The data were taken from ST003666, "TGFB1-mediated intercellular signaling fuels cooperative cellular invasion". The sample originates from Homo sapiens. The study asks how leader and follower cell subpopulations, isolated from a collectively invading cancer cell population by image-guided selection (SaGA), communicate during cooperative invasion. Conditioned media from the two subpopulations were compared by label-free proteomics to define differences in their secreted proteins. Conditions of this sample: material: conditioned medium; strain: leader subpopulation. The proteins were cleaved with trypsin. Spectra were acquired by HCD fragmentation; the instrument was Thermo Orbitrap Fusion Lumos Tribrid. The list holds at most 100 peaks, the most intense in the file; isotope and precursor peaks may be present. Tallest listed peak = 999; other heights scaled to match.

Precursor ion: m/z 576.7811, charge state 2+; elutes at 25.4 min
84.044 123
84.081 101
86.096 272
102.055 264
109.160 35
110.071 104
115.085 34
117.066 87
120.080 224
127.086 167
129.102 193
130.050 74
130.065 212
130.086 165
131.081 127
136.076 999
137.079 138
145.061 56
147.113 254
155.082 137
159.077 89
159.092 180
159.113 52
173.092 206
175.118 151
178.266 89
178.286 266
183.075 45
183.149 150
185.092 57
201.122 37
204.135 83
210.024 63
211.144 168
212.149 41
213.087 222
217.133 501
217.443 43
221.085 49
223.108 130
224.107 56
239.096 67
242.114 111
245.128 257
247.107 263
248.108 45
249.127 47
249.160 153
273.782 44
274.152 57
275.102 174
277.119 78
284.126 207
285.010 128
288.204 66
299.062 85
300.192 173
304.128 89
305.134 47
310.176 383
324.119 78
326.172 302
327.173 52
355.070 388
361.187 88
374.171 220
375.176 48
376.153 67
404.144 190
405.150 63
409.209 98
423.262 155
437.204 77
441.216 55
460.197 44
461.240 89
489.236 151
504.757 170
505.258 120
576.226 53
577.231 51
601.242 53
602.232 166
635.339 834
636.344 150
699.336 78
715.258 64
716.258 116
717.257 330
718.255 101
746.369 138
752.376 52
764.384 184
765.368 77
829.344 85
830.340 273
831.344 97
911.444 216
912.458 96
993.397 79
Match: SGPFEPDLYK
Match confidence: 0.99
Could also be: none
PTMs: none; Molecular formula: C54H77N11O17; Monoisotopic mass: 1151.5499 Da; Error: -1.9 ppm; Matched intensity: 42%; Protein match: Proliferation-associated protein 2G4 (PA2G4, Q9UQ80); Protein's organism: Homo sapiens; Observed mass: 1151.548 Da; Termini: one end was not made by the enzyme
Fragment ions: 136.076 immonium Y, 635.339 y5, 310.176 y2, 326.172 int PDL, 86.096 immonium L/I, 102.055 immonium E, 147.113 y1, 120.080 immonium F, 374.171 int PFE, 911.444 y7, 129.102 y1-H2O, 764.384 y6, 504.757 y8 2+, 130.086 y1-NH3, 423.262 y3, 489.236 int PDLY, 636.344 y5 M+1, 137.079 immonium Y M+1, 746.369 y6-H2O, 84.044 immonium E-H2O, 505.258 y8 2+ M+1, 242.114 b3, 84.081 immonium K-NH3, 117.066 a2, 699.336 int PFEPDL, 145.061 b2, 327.173 int PDL M+1, 375.176 int PFE M+1